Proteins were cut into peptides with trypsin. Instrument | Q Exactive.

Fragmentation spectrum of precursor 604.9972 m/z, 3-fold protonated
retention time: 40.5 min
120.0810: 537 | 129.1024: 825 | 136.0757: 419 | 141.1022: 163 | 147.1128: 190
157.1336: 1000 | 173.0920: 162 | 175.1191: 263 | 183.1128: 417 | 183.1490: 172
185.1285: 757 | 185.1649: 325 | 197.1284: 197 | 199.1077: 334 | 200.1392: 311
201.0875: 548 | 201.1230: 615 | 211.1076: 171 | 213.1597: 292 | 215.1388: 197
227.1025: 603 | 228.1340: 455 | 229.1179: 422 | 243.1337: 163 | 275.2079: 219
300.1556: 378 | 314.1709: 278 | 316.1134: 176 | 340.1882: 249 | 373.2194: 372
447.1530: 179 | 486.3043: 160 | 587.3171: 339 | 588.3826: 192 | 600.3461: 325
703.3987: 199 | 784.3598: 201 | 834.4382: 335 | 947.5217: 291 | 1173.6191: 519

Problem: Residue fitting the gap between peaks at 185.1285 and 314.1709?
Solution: It works out to 129.0424, which fits glutamate (E) (residue mass 129.0426).

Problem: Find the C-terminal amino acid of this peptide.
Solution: K, that is, lysine.

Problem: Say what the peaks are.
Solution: 129.1024 y1-H2O, 147.1128 y1, 157.1336 a2, 185.1285 b2, 275.2079 y2, 300.1556 internal AEV, 314.1709 b3, 316.1134 internal DEA, 340.1882 internal PEI, 447.1530 internal MDEA, 587.3171 y10 2+, 703.3987 y6, 834.4382 y7, 947.5217 y8, 1173.6191 y10

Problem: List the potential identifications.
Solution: LAEVLNPEIMDEALKK (high, 99%)